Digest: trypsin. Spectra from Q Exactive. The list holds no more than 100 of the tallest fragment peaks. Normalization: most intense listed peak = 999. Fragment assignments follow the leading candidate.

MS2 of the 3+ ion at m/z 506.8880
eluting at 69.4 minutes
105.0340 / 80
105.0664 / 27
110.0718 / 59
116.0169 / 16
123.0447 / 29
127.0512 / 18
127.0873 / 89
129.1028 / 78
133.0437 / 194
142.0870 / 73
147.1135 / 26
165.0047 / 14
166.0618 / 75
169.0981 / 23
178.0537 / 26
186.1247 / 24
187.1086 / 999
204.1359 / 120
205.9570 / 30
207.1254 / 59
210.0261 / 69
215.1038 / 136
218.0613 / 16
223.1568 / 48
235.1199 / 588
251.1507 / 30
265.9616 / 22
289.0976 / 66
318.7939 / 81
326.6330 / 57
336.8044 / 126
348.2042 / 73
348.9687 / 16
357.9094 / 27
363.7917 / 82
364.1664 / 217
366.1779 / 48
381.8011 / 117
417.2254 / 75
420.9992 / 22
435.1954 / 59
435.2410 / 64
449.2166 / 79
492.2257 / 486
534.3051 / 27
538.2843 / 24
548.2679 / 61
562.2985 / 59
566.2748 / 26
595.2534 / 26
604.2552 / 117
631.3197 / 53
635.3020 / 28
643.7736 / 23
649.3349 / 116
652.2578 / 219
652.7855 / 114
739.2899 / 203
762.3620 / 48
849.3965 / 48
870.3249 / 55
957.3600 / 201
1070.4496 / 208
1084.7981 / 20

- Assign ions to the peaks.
  y_1 +K: 147.1135
y_2 +G: 204.1359
y_3 +C(cam): 364.1664
y_5 +GA: 492.2257
y_6 +C(cam): 652.2578
y_6^2: 326.6330
y_7 +S: 739.2899
y_8 +M: 870.3249
y_9 +S: 957.3600
y_10 +I: 1070.4496
y_11^2 +H: 604.2552
y_12^2 +P: 652.7855
b_2 +DV: 215.1038
b_4 +PH: 449.2166
b_5 +I: 562.2985
b_6 +S: 649.3349
y_1-18: 129.1028
y_2-18: 186.1247
y_11-18^2: 595.2534
y_12-18^2: 643.7736
b_6-18: 631.3197
b_7-18: 762.3620
b_8-18: 849.3965
a_2: 187.1086
a_5: 534.3051
internal PH-28: 207.1254
internal C(cam)G: 218.0613
internal HI-28: 223.1568
internal PH: 235.1199
internal HI: 251.1507
internal C(cam)GA: 289.0976
internal PHI: 348.2042
internal PHISM: 566.2748
immonium H: 110.0718
immonium C(cam): 133.0437

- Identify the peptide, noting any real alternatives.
  DVPHISMSC(cam)GAC(cam)GK - very high

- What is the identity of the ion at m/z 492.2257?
  m/z 492.2257 corresponds to y_5, i.e. the last 5 residues (GACGK), charge 1+.